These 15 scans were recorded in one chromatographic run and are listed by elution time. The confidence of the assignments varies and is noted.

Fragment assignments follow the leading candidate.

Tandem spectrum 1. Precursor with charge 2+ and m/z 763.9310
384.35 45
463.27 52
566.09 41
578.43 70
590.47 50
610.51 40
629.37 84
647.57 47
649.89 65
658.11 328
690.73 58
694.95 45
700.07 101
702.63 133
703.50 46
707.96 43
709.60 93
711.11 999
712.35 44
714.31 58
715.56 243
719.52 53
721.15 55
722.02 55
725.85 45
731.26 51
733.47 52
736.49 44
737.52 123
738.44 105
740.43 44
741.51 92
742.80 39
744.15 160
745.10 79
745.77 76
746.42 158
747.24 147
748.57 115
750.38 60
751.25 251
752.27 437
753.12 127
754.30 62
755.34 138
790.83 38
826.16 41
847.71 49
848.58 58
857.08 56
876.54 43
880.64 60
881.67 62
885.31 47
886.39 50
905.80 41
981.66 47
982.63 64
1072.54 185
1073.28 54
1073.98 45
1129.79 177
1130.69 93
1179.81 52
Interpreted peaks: 629.37 [y(10)^2], 658.11 [y(11)^2], 1072.54 [y(9)], 1179.81 [b(10)]
Candidate: VLGK[Carbamidomethyl]PKQEELNSK, probability 0.30 or VLGKPKQEE[Carbamidomethyl]LNSK, probability 0.20 or VLGKPK[Carbamidomethyl]QEELNSK, probability 0.10 or VLGKPKQE[Carbamidomethyl]ELNSK, probability 0.10
The doubt is over which residue is modified.
Observed mass: 1525.847 Da

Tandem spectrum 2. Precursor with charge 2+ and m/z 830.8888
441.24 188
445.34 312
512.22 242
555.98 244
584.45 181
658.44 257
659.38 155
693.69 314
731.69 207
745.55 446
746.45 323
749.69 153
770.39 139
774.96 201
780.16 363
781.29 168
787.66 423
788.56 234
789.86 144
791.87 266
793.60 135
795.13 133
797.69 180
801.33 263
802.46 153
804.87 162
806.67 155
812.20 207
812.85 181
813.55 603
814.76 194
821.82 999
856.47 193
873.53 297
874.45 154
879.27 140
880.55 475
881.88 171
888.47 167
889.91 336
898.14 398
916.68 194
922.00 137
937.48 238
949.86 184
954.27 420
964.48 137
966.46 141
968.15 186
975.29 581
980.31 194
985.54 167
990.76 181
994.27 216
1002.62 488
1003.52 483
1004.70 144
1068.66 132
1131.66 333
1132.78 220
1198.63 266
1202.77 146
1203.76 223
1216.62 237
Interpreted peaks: 441.24 [b(4)-H2O], 445.34 [y(4)], 512.22 [b(5)-H2O], 658.44 [y(6)], 659.38 [b(6)], 745.55 [y(7)], 770.39 [b(7)-H2O], 821.82 [precursor-H2O^2], 873.53 [y(8)], 874.45 [y(8)+i], 888.47 [a(8)], 985.54 [y(9)-NH3 or b(9)-H2O], 1002.62 [y(9)], 1131.66 [y(10)], 1132.78 [y(10)+i], 1198.63 [b(11)-H2O], 1202.77 [y(11)], 1216.62 [b(11)]
Candidate: Q[Deamidated]AEEAEEQSNVNLAK, probability 0.80 or QAEEAEEQSN[Deamidated]VNLAK, probability 0.10
The doubt is over which residue is modified.
Observed mass: 1659.763 Da

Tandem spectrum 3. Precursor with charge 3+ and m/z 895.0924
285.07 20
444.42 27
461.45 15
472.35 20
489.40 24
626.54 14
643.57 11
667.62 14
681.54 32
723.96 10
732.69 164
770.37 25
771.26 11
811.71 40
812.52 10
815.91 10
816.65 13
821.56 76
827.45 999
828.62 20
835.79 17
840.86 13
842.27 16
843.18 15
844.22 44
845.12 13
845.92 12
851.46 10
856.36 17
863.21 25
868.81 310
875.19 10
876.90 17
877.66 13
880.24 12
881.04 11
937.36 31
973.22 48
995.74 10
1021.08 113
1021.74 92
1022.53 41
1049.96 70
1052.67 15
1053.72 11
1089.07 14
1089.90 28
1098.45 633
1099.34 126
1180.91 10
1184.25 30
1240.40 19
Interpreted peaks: 489.40 [b(5)], 732.69 [y(25)^3], 827.45 [y(28)^3], 844.22 [y(19)^2], 937.36 [b(21)^2], 1021.08 [y(23)^2], 1049.96 [y(24)^2], 1098.45 [y(25)^2]
Candidate: GFP[Oxidation]GNPGPP[Oxidation]GSP[Oxidation]GAAGHQGAIGSP[Oxidation]GPAGPR, probability 0.25
Observed mass: 2682.255 Da

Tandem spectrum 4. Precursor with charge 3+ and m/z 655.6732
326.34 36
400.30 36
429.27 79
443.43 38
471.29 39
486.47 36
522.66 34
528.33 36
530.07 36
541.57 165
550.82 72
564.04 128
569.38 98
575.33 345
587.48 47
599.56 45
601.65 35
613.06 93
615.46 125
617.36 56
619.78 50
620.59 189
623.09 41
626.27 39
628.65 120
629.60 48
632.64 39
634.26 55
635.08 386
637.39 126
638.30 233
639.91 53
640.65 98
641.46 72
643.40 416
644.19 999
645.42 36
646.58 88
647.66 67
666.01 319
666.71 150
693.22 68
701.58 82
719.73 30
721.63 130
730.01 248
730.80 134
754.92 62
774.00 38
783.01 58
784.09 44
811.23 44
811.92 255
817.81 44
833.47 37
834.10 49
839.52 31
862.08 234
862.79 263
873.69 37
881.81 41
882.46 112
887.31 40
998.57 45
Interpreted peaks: 486.47 [y(7)^2], 541.57 [y(12)^3], 550.82 [y(8)^2], 615.46 [y(9)^2], 617.36 [b(5)-H2O], 635.08 [b(5)], 643.40 [y(5)], 666.01 [y(10)^2], 730.01 [y(11)^2], 783.01 [b(12)^2], 839.52 [b(13)^2], 862.08 [y(13)^2]
Candidate: ELTYQTEED[Carbamidomethyl]RKNILR, probability 0.40 or ELTYQTEEDRK[Carbamidomethyl]NILR, probability 0.15 or ELTYQTEE[Carbamidomethyl]DRKNILR, probability 0.15
The doubt is over which residue is modified.
Observed mass: 1963.998 Da

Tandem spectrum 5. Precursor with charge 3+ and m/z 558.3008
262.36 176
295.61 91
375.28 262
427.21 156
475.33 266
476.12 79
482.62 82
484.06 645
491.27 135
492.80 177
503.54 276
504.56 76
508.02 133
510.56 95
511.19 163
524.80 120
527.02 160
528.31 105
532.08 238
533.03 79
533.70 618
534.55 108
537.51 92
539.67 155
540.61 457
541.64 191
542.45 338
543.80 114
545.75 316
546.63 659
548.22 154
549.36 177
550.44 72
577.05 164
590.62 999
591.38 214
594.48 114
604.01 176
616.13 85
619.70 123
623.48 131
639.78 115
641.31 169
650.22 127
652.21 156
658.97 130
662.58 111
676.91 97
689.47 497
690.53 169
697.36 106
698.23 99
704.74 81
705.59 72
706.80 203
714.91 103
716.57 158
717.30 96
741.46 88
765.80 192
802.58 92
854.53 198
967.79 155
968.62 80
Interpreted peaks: 262.36 [y(2)], 375.28 [y(3)], 484.06 [b(8)-H2O^2], 503.54 [y(4)], 504.56 [y(4)+i], 533.70 [b(9)-H2O^2], 542.45 [b(9)^2], 590.62 [y(5)], 594.48 [y(10)^2], 650.22 [b(11)^2 or y(11)-H2O^2], 658.97 [y(11)^2], 689.47 [y(6)], 690.53 [y(6)+i], 706.80 [b(12)^2], 716.57 [y(12)^2], 802.58 [y(7)]
Candidate: QLDEK[Carbamidomethyl]EALVSQLSR, probability 0.40 or QLDEKE[Carbamidomethyl]ALVSQLSR, probability 0.25 or QLDE[Carbamidomethyl]KEALVSQLSR, probability 0.05
The doubt is over which residue is modified.
Observed mass: 1671.881 Da

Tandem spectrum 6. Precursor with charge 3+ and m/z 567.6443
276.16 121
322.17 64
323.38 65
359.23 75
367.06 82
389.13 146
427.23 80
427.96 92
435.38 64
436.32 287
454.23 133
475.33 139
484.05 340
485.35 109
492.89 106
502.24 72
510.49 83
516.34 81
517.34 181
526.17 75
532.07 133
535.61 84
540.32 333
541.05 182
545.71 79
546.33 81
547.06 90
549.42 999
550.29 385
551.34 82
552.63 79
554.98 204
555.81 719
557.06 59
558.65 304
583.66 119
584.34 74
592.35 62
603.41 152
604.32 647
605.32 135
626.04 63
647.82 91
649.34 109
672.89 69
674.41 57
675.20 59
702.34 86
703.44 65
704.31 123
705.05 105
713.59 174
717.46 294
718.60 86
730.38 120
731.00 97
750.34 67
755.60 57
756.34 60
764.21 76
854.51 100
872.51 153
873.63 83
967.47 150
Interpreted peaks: 276.16 [y(2)], 359.23 [y(6)^2], 389.13 [y(3)], 427.23 [b(7)-H2O^2], 436.32 [b(7)^2], 492.89 [b(8)^2], 517.34 [y(4)], 526.17 [b(4)-NH3], 540.32 [b(9)-H2O^2], 549.42 [b(9)^2], 604.32 [y(5)], 605.32 [y(5)+i], 647.82 [b(11)-H2O^2], 672.89 [y(11)^2], 713.59 [b(12)^2], 717.46 [y(6)], 718.60 [y(6)+i], 730.38 [y(12)^2]
Candidate: QLDE[Carbamidomethyl]KEALISQLTR, probability 0.40 or QLDEK[Carbamidomethyl]EALISQLTR, probability 0.15 or QLDEKE[Carbamidomethyl]ALISQLTR, probability 0.10 or QLD[Carbamidomethyl]EKEALISQLTR, probability 0.05
The doubt is over which residue is modified.
Observed mass: 1699.911 Da

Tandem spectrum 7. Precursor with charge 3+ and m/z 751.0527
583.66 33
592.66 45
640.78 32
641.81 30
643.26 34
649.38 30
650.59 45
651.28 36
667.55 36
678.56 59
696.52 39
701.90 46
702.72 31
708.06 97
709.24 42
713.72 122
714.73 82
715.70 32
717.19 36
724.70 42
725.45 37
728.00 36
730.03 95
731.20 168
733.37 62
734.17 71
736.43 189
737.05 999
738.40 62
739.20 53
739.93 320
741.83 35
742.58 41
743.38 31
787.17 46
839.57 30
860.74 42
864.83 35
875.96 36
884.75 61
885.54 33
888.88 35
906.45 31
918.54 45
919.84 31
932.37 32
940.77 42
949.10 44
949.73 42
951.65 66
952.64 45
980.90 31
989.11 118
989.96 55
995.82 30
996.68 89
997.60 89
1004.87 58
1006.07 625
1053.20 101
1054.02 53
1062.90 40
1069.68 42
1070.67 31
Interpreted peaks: 713.72 [y(18)^3], 839.57 [b(7)], 918.54 [y(8)], 989.11 [b(17)^2], 996.68 [y(17)-H2O^2], 1053.20 [b(18)^2]
Candidate: IKLEQQVDDLEGSLEQEKK plus a sodium ion in place of a proton (+21.982 Da), site not determined, probability 0.90
Observed mass: 2250.136 Da

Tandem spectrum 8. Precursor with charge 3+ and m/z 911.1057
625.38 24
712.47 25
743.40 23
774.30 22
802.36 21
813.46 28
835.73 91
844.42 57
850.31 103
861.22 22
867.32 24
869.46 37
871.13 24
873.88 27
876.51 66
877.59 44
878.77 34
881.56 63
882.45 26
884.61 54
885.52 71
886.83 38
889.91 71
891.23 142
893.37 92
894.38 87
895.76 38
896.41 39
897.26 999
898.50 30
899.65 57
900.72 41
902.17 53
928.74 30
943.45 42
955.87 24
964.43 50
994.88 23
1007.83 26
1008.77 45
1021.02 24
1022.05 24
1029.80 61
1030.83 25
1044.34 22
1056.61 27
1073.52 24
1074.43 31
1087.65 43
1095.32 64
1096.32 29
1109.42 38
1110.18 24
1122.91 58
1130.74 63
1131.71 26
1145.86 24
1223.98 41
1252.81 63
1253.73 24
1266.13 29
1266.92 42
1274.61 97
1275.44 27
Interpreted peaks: 625.38 [y(5)], 712.47 [y(6)], 813.46 [y(7)], 876.51 [b(9)], 877.59 [b(9)+i], 893.37 [b(16)-H2O^2], 1056.61 [y(9)]
Candidate: AITDAAMMAEELK[Carbamyl]KEQDTSAHLER, probability 0.35 or AITDAAMMAEELKK[Carbamyl]EQDTSAHLER, probability 0.30 or [Carbamyl]-AITDAAMMAEELKKEQDTSAHLER, probability 0.15
The doubt is over which residue is modified.
Observed mass: 2730.295 Da

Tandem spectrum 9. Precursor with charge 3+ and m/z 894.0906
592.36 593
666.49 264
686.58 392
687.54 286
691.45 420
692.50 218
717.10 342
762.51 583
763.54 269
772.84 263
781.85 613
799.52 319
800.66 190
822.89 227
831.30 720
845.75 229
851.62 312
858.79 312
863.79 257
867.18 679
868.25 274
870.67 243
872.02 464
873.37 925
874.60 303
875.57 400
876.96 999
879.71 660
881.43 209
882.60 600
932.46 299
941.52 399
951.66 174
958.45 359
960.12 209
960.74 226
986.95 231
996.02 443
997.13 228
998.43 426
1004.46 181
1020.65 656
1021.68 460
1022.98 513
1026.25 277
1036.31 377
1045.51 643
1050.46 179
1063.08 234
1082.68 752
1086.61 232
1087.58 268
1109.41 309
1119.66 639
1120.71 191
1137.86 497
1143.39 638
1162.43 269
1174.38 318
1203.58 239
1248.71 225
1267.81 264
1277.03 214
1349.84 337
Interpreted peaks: 592.36 [y(4)], 666.49 [b(11)^2 or y(11)-H2O^2], 691.45 [y(5)], 692.50 [y(5)+i], 717.10 [b(12)^2], 762.51 [y(6) or b(6)], 781.85 [b(13)^2], 831.30 [b(14)^2], 875.57 [b(7)], 960.12 [y(16)^2 or b(16)^2], 1020.65 [y(8)], 1021.68 [y(8)+i], 1045.51 [b(18)^2], 1109.41 [b(19)^2], 1119.66 [y(9)], 1120.71 [y(9)+i], 1248.71 [y(10)], 1349.84 [y(11)]
Candidate: [Carbamidomethyl]-KKM[Oxidation]DADLSQLQTEVEEAVQEC[Carbamidomethyl]R, probability 0.25 or KK[Carbamidomethyl]M[Oxidation]DADLSQLQTEVEEAVQEC[Carbamidomethyl]R, probability 0.15 or K[Carbamidomethyl]KM[Oxidation]DADLSQLQTEVEEAVQEC[Carbamidomethyl]R, probability 0.15 or KKM[Oxidation]D[Carbamidomethyl]ADLSQLQTEVEEAVQEC[Carbamidomethyl]R, probability 0.10
The doubt is over which residue is modified.
Observed mass: 2679.250 Da

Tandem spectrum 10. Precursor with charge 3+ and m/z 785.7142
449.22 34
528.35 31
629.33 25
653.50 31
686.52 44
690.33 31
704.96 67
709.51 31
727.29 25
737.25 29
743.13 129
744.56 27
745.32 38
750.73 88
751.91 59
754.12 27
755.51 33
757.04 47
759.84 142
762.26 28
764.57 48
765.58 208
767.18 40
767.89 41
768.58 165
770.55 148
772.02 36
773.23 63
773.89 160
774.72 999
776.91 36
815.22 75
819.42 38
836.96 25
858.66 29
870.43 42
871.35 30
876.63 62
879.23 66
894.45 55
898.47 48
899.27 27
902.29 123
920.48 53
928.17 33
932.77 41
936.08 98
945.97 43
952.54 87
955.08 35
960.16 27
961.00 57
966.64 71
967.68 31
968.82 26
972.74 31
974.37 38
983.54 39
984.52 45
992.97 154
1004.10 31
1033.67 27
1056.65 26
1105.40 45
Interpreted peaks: 449.22 [y(5)], 690.33 [y(7)], 727.29 [b(6)], 743.13 [y(20)^3], 750.73 [y(14)^2], 759.84 [b(13)-H2O^2], 819.42 [y(8)], 920.48 [y(9)], 992.97 [y(18)^2], 1033.67 [y(10)]
Candidate: ENKNLQEEISDLTEQLGSTGK, carrying a sodium ion in place of a proton (+21.982 Da) at an undetermined site, probability 0.90
Protein match: Myosin-7 (Myh7, Q91Z83)
Observed mass: 2354.121 Da

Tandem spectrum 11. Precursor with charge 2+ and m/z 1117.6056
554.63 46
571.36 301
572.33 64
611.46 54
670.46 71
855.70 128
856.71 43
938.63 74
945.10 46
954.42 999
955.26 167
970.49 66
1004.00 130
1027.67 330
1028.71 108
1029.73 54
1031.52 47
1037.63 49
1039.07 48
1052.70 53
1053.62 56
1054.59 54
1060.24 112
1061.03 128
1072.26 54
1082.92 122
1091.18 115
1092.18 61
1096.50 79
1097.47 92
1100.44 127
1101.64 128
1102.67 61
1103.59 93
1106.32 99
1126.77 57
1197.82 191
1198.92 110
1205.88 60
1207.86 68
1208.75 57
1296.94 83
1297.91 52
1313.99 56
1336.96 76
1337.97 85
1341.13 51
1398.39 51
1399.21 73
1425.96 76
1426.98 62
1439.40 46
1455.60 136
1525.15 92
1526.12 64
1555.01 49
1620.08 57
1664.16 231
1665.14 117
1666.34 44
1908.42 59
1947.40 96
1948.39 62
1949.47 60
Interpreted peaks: 571.36 [y(5)], 572.33 [y(5)+i], 670.46 [y(6)], 855.70 [y(7)], 856.71 [y(7)+i], 938.63 [b(9)], 954.42 [y(18)^2], 1004.00 [y(19)^2], 1027.67 [y(9)], 1028.71 [y(9)+i], 1037.63 [b(10)], 1060.24 [y(20)^2], 1126.77 [y(10)], 1197.82 [y(11)], 1198.92 [y(11)+i], 1207.86 [b(12)], 1208.75 [b(12)+i], 1296.94 [y(12)], 1297.91 [y(12)+i], 1425.96 [y(13)], 1426.98 [y(13)+i], 1525.15 [y(14)], 1526.12 [y(14)+i], 1620.08 [y(15)-H2O], 1664.16 [b(16)], 1665.14 [b(16)+i], 1947.40 [b(19)], 1948.39 [b(19)+i]
Candidate: DIVPGDIVEVAVGDK[Carbamidomethyl]VPADIR, probability 0.55 or DIVPGDIVEVAVGDK[Carbamidomethyl]VPADLR, probability 0.30
I/L variants: identical fragment masses.
Observed mass: 2233.197 Da

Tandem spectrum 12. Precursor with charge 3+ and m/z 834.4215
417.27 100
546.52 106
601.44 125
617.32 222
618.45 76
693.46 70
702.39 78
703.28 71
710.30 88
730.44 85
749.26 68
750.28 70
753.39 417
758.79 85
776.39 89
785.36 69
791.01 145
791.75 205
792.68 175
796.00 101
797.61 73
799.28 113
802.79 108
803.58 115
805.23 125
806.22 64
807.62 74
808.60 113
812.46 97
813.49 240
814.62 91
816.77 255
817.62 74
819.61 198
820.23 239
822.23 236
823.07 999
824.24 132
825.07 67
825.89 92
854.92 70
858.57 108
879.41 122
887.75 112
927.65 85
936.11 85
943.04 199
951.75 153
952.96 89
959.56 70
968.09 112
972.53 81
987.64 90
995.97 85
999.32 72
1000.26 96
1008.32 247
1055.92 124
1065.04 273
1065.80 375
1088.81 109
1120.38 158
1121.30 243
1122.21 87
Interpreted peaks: 417.27 [y(4)], 601.44 [y(11)^2], 617.32 [y(6)], 618.45 [y(6)+i], 693.46 [y(13)-H2O^2], 702.39 [y(13)^2], 730.44 [y(7)], 753.39 [y(20)^3], 758.79 [y(14)^2], 858.57 [y(8)], 887.75 [y(16)^2], 951.75 [y(17)^2], 987.64 [y(9)], 1008.32 [y(18)^2], 1065.04 [y(19)^2]
Candidate: EN[Deamidated]KNLQQEISDLTEQIAEGGKR, probability 0.50 or ENKN[Deamidated]LQQEISDLTEQIAEGGKR, probability 0.20 or ENKNLQ[Deamidated]QEISDLTEQIAEGGKR, probability 0.15 or ENKNLQQ[Deamidated]EISDLTEQIAEGGKR, probability 0.10
The doubt is over which residue is modified.
Observed mass: 2500.243 Da

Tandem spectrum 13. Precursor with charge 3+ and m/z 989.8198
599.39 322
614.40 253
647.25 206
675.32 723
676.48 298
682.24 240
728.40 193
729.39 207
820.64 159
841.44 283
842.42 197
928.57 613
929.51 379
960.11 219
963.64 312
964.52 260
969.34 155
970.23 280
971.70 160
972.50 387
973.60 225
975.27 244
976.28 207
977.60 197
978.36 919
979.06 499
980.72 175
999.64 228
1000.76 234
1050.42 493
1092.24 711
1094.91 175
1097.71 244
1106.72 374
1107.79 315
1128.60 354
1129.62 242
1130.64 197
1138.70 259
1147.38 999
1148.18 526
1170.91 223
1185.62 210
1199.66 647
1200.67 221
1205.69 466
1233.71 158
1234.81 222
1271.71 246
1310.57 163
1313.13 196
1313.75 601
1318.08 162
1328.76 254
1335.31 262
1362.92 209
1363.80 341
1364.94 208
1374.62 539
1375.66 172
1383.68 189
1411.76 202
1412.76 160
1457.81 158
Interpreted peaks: 599.39 [y(5)], 728.40 [y(6)], 729.39 [y(13)^2], 820.64 [b(14)^2], 841.44 [y(7)], 842.42 [y(7)+i], 928.57 [y(8)], 929.51 [y(8)+i], 999.64 [y(9)], 1050.42 [y(19)^2], 1106.72 [y(20)^2], 1128.60 [y(10)], 1129.62 [y(10)+i], 1170.91 [y(21)^2], 1199.66 [y(11)], 1200.67 [y(11)+i], 1318.08 [b(23)^2], 1328.76 [y(12)], 1335.31 [y(24)^2], 1457.81 [y(13)]
Candidate: [Carbamidomethyl]-QLEAEKLELQSALEEAEASLEHEEGK, probability 0.35 or QLE[Carbamidomethyl]AEKLELQSALEEAEASLEHEEGK, probability 0.15 or QLEAE[Carbamidomethyl]KLELQSALEEAEASLEHEEGK, probability 0.10 or QLEAEK[Carbamidomethyl]LELQSALEEAEASLEHEEGK, probability 0.10
The doubt is over which residue is modified.
Observed mass: 2966.438 Da

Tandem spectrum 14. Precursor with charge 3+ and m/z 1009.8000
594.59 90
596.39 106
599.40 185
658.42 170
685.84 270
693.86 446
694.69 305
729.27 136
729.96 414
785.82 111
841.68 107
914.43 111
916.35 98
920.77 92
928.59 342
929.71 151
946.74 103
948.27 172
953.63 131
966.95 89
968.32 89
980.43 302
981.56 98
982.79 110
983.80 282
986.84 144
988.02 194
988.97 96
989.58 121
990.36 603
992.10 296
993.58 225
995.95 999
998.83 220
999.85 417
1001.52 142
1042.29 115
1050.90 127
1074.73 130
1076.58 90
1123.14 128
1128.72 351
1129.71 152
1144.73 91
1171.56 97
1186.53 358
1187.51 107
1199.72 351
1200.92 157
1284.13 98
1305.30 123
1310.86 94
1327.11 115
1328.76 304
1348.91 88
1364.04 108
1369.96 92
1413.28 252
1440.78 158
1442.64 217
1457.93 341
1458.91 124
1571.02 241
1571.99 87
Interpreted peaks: 594.59 [b(9)^2], 599.40 [y(5)], 658.42 [b(10)^2], 693.86 [b(11)^2], 841.68 [y(7)], 928.59 [y(8)], 929.71 [y(8)+i], 999.85 [y(9)], 1050.90 [b(18)^2], 1074.73 [b(8)], 1128.72 [y(10)], 1129.71 [y(10)+i], 1186.53 [y(21)^2], 1199.72 [y(11)], 1310.86 [y(12)-H2O], 1328.76 [y(12)], 1457.93 [b(12) or y(13)], 1571.02 [y(14) or b(13)]
Candidate: [Carbamyl]-QVEQEKC[Carbamidomethyl]ELQAALEEAEASLEHEEGK, probability 0.40 or [Carbamyl]-QVEQEKC[Carbamidomethyl]EIQAALEEAEASLEHEEGK, probability 0.40
I/L variants: identical fragment masses.
Observed mass: 3026.378 Da

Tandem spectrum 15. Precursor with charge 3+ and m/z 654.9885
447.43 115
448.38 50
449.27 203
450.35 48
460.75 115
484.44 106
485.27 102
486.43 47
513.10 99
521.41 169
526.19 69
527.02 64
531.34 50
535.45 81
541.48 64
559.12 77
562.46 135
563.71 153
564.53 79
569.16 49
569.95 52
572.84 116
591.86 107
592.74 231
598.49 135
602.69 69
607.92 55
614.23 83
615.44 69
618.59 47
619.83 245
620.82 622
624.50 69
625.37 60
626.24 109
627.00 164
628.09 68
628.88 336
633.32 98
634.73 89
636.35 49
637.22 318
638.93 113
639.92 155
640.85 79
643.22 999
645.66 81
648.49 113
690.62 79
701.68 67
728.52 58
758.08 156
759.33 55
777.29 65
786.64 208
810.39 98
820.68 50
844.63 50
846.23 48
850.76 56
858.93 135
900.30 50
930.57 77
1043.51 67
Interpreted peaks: 449.27 [y(5)], 450.35 [y(5)+i], 460.75 [y(9)^2], 562.46 [y(6)], 572.84 [b(10)^2], 637.22 [b(11)^2], 728.52 [b(6)], 758.08 [b(13)^2], 786.64 [b(14)^2], 930.57 [b(8)], 1043.51 [b(9)]
Candidate: N[Deamidated]LQEEISDLTEQLGSTGK, probability 0.65 or NLQ[Deamidated]EEISDLTEQLGSTGK, probability 0.20
The doubt is over which residue is modified.
Observed mass: 1961.944 Da

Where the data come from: Organism(s): Mus musculus. Sample details: strain: C57BL/6J; material: soleus muscle; treatment: hindlimb unloading. Protein cleavage by trypsin. Mass spectrometer: LTQ Orbitrap Elite. MS2 resolution: low (0.5 m/z tolerance).